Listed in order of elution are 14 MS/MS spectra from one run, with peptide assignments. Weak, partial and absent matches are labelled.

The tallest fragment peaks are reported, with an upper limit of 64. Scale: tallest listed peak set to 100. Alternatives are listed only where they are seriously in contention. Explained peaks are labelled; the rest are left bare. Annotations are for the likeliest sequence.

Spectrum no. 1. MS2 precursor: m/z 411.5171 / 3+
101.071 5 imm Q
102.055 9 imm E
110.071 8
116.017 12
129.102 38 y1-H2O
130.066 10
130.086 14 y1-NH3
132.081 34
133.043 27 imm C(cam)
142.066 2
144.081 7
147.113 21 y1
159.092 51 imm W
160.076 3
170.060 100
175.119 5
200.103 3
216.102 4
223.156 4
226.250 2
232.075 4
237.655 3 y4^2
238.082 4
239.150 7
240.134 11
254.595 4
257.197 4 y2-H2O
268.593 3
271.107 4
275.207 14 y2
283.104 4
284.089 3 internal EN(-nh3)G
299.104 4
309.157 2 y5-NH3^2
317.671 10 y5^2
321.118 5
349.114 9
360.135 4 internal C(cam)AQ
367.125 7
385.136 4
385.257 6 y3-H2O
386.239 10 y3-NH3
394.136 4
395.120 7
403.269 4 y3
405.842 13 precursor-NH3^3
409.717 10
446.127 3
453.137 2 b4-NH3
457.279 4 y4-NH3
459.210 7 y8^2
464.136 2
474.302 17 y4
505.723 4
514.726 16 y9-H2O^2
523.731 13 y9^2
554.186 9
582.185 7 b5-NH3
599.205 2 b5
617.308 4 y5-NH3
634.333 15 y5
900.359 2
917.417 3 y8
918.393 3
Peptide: WEN(-nh3)GEC(cam)AQKK (75%) or other (25%)

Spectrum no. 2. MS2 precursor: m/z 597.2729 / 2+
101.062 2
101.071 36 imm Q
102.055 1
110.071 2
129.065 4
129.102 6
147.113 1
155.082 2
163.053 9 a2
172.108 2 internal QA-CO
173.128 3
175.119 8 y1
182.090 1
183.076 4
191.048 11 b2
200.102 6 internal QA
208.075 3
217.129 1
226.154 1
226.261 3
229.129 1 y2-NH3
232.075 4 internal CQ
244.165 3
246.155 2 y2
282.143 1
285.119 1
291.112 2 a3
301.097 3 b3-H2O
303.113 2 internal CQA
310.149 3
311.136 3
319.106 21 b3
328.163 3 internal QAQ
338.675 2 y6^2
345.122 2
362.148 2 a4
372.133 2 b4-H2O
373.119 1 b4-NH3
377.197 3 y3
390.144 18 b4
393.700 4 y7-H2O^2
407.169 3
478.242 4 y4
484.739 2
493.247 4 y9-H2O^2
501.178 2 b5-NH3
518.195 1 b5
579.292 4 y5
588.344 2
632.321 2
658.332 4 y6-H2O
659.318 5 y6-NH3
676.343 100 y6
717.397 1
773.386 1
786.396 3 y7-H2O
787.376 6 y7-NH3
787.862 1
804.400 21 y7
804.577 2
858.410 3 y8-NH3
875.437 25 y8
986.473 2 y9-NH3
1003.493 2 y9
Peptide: SCQAQPTTMAR (99%)
Modifications: none
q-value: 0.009
Order not shown by the fragments: S1-C2

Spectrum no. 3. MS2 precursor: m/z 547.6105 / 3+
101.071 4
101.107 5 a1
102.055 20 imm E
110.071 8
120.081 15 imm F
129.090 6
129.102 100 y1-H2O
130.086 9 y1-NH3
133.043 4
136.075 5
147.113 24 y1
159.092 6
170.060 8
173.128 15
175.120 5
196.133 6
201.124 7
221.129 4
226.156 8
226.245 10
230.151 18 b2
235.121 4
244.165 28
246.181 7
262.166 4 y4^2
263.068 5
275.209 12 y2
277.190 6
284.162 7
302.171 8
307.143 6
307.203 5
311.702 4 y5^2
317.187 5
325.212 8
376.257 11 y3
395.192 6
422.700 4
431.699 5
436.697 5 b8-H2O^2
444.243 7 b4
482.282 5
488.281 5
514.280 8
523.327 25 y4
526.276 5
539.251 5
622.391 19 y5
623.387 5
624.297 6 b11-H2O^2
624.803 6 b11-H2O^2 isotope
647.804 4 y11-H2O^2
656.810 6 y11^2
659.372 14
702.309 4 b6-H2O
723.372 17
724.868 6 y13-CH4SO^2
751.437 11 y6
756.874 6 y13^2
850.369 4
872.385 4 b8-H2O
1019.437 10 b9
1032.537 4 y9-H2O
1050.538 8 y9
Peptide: KTVDM(ox)ES(-h2o)TEVFTKK (30%) or KTVDM(ox)EST(-h2o)EVFTKK (30%) or KTVDM(ox)E(-h2o)STEVFTKK (25%) or other (15%)
Positional isomers that this scan does not fully resolve.

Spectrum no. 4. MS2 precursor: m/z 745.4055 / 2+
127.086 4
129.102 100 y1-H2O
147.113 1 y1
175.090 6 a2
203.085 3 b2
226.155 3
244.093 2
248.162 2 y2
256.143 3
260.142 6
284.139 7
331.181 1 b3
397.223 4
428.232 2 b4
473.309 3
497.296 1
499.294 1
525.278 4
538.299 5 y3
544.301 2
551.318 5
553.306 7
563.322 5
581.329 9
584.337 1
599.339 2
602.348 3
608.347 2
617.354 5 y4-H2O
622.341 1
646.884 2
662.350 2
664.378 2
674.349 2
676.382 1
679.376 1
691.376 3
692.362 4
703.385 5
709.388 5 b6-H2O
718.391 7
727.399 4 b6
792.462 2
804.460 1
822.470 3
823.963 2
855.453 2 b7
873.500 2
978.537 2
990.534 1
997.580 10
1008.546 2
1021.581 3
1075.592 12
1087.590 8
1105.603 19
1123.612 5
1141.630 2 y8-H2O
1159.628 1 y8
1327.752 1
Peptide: AMKPWIQPK(hex)TK (40%) or other (60%)

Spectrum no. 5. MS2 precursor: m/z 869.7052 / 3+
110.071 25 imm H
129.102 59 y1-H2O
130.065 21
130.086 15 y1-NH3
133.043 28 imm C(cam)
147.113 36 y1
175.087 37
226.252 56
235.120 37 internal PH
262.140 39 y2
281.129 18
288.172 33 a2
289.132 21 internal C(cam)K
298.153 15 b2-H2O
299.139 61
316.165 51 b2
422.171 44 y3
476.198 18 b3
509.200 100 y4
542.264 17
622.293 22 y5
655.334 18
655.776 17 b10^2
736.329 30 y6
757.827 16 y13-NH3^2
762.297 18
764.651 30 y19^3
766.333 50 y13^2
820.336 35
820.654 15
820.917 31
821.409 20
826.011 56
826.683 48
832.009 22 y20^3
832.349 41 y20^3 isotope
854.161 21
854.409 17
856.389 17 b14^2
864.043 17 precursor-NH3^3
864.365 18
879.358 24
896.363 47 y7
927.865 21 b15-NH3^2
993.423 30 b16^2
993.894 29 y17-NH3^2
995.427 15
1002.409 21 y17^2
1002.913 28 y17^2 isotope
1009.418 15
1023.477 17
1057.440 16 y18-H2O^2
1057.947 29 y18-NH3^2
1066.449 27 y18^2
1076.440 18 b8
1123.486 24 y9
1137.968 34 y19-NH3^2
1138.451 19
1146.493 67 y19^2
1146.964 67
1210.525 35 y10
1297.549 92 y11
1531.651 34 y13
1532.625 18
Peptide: IW(ox)C(cam)KDDQNPHSSNIC(cam)NISC(cam)DK (75%) or other (25%)

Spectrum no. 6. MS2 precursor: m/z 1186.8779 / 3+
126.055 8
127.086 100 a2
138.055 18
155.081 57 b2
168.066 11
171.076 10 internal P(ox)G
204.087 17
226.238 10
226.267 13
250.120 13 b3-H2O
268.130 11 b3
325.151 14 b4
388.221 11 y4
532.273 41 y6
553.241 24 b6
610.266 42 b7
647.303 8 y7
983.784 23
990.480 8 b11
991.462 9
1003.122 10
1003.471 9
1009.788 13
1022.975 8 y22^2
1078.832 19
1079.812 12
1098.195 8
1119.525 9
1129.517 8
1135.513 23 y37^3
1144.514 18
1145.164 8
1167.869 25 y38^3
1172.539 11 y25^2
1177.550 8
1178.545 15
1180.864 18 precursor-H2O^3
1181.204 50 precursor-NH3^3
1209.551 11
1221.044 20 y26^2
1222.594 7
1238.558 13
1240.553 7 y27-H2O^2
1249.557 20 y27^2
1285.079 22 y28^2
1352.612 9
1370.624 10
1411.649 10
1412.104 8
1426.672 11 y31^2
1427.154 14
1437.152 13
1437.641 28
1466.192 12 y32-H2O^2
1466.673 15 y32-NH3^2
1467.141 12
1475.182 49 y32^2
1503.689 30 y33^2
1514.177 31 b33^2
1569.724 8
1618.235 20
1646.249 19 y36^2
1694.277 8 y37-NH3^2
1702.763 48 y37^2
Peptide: GPP(ox)GPMGPP(ox)GLAGPP(ox)GESGREGAP(ox)GAEGSP(ox)GRDGSP(ox)GAK (35%) or other (65%)

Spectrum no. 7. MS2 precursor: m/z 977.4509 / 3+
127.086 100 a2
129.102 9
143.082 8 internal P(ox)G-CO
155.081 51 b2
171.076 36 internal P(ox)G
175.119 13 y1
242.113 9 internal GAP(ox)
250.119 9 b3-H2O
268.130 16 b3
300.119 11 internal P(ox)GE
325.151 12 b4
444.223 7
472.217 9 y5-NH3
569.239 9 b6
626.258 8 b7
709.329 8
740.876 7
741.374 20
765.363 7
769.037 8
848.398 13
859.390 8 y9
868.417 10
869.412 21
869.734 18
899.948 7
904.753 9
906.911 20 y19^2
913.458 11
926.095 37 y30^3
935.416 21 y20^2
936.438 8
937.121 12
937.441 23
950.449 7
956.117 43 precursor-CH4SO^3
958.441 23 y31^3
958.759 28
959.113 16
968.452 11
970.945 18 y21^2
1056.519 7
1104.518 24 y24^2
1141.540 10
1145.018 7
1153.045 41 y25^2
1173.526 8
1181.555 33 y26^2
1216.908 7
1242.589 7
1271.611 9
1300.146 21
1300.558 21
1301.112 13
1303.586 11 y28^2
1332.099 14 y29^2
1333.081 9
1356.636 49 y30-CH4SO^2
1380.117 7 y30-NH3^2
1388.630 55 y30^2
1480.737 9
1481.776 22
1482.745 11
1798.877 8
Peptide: GPP(ox)GPM(ox)GPPGLAGPP(ox)GESGREGAP(ox)GAEGSP(ox)GR (35%) or other (65%)

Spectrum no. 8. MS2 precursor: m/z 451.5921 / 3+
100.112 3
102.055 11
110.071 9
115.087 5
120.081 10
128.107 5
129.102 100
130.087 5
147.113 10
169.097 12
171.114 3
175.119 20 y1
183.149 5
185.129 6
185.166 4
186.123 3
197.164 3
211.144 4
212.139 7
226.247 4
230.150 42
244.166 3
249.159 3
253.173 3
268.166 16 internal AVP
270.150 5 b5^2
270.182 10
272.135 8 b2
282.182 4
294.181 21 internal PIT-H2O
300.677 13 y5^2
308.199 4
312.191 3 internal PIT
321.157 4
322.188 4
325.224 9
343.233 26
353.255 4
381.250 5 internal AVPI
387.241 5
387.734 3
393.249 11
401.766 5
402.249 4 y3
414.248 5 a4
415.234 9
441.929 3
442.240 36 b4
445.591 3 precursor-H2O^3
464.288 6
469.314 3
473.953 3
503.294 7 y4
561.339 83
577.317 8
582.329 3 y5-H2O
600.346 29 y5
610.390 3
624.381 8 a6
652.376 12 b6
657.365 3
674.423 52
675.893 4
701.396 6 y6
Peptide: RN(deam)AVPITPTLNR (90%)
Modifications: deamidation on N2
Order not shown by the fragments: R1-N2, A3-V4, L10-N11

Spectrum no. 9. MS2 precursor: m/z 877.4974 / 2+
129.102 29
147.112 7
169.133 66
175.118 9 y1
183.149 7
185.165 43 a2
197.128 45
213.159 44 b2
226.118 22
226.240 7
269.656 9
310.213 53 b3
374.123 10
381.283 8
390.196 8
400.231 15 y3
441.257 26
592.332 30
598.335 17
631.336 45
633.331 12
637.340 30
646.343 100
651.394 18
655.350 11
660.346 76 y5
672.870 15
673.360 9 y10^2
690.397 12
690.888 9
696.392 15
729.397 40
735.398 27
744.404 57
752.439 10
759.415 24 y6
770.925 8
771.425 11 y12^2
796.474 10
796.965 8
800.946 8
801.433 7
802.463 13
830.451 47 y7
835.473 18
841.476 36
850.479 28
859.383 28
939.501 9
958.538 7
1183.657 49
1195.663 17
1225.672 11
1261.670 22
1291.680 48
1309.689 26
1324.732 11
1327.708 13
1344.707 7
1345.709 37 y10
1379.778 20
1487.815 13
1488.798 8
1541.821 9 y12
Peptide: VLPVPQK(hex)AVPYPQR (80%) or other (20%)

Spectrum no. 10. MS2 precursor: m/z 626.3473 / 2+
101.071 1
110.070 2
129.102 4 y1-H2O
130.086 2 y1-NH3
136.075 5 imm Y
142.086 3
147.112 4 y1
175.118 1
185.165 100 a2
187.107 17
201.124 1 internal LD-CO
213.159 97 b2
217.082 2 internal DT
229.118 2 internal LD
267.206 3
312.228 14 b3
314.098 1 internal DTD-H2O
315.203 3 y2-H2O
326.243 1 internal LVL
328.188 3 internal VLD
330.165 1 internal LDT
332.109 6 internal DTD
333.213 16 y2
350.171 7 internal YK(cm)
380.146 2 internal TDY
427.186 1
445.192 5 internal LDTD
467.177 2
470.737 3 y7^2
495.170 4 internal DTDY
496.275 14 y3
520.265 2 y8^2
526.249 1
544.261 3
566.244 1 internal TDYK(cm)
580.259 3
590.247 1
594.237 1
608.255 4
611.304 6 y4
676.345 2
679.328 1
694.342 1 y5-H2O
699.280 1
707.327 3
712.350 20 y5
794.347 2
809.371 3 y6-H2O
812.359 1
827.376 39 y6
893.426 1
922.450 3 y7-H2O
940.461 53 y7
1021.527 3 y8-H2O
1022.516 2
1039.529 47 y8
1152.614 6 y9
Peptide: VLVLDTDYK(cm)K (75%) or other (25%)

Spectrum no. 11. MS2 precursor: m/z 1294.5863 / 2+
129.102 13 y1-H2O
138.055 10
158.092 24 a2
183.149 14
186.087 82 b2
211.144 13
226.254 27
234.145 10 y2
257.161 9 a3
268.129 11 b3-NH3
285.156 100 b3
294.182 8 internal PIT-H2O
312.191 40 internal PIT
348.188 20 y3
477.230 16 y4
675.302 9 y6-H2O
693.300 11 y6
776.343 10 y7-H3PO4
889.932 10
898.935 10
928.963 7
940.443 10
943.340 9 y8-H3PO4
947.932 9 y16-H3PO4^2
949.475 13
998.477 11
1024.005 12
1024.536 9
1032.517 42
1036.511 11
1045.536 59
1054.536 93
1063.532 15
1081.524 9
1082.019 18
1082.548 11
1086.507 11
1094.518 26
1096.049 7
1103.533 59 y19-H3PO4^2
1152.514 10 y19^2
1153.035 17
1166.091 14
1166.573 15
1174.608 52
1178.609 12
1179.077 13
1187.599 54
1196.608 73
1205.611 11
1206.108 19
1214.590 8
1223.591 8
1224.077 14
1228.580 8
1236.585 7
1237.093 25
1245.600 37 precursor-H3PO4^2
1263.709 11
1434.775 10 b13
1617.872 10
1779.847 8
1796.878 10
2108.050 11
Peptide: NAVPITPTLNREQLS(ph)T(ph)SEENSK (60%) or NAVPITPTLNREQLS(ph)TS(ph)EENSK (30%) or other (10%)
Positional isomers that this scan does not fully resolve.

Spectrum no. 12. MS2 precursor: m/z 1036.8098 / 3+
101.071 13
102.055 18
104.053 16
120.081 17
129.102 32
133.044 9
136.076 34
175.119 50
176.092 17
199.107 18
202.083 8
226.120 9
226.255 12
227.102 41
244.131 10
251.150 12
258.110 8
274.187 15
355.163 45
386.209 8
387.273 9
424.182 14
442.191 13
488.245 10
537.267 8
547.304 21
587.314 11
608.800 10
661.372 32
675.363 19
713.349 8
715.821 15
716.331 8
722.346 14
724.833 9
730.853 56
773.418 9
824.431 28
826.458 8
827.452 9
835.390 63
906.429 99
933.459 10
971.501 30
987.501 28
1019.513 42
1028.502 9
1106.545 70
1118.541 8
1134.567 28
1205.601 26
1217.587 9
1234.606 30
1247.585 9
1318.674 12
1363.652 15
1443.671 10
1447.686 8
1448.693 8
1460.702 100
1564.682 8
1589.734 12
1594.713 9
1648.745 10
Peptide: not identified

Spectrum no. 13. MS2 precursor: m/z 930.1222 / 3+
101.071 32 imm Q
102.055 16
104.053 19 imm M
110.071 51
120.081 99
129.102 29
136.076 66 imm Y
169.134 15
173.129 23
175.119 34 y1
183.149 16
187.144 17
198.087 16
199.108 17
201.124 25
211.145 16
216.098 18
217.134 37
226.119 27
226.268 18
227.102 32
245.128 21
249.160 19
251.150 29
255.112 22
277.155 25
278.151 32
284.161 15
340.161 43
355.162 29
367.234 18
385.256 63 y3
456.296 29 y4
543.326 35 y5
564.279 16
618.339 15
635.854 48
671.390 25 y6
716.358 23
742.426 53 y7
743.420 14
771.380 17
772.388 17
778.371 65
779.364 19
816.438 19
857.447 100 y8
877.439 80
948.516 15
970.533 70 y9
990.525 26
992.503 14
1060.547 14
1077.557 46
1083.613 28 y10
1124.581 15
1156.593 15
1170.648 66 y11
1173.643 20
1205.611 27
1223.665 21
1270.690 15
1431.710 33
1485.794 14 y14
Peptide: VAGTWYS(ph)LAMAASDISLLDAQSAPLR as its M+1 isotope (40%) or VAGT(ph)WYSLAMAASDISLLDAQSAPLR as its M+1 isotope (30%) or VAGTWY(ph)SLAMAASDISLLDAQSAPLR as its M+1 isotope (15%) or other (15%)
Positional isomers that this scan does not fully resolve.

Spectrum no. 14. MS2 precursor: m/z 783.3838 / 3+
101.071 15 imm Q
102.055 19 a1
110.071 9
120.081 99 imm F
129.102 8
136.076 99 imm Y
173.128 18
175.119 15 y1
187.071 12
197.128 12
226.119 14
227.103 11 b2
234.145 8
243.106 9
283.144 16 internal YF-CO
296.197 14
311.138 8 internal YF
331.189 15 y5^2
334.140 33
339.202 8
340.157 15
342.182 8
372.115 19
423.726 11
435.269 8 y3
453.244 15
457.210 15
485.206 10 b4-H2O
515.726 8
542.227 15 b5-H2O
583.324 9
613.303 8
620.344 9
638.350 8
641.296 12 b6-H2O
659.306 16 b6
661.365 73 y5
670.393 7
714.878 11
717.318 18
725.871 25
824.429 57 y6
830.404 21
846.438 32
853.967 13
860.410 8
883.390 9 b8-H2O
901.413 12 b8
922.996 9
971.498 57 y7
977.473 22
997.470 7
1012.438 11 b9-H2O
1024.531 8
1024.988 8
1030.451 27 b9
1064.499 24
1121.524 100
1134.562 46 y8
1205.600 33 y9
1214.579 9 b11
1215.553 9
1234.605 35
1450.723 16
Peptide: EPM(diox)IGVNQELAYFYPELFR (90%)
Modifications: dioxidation on M3
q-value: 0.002
Order not shown by the fragments: E1-P2, M3-V6, N7-Q8, P15-E16, L17-F18

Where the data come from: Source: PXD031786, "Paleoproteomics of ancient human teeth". Biological source: Homo sapiens. Digestion was done with trypsin. Measured on Orbitrap Exploris 480.